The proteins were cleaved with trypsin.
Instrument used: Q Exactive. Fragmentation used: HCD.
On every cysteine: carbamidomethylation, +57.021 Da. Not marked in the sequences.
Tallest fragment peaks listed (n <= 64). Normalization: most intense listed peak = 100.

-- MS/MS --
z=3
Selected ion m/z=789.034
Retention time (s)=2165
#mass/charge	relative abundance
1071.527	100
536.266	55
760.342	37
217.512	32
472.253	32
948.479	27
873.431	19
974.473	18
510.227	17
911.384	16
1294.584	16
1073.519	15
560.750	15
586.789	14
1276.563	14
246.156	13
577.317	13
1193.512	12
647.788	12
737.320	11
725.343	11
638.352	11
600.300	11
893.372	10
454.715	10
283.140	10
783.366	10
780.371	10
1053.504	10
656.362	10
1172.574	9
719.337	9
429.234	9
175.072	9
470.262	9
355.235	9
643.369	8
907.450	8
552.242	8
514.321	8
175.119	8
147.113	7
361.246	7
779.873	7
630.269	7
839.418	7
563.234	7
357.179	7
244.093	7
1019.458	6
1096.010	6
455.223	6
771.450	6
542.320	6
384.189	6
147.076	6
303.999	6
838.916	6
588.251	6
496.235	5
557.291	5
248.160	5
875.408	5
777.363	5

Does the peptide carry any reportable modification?
No, there is none to report.

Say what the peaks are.
175.12 is y1 +R, 246.16 is y2 +A, 472.25 is y4 +PE, 760.34 is y6 +CQ, 873.43 is y7 +L, 974.47 is y8 +T, 1071.53 is y9 +P, 536.27 is y9²⁺, 1172.57 is y10 +T, 586.79 is y10²⁺, 175.07 is b2 +SS, 737.32 is b7, 911.38 is b9 +SS, 1193.51 is b12 +PGQ, 1294.58 is b13 +T, 647.79 is b13²⁺, 455.22 is y4-NH3, 1053.50 is y9-H2O, 719.34 is y13-NH3²⁺, 893.37 is b9-H2O, 588.25 is b12-H2O²⁺, 1276.56 is b13-H2O, 147.08 is a2, 783.37 is precursor-NH3³⁺, 283.14 is internal PGQ, 384.19 is internal PGQT

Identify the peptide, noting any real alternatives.
SSPVNDHSSPGQTPTLCQPEAR, 99%

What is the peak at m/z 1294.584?
The m/z 1294.584 peak is b13, meaning the first 13 residues (SSPVNDHSSPGQT), charge 1+.

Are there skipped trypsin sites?
Count: 0.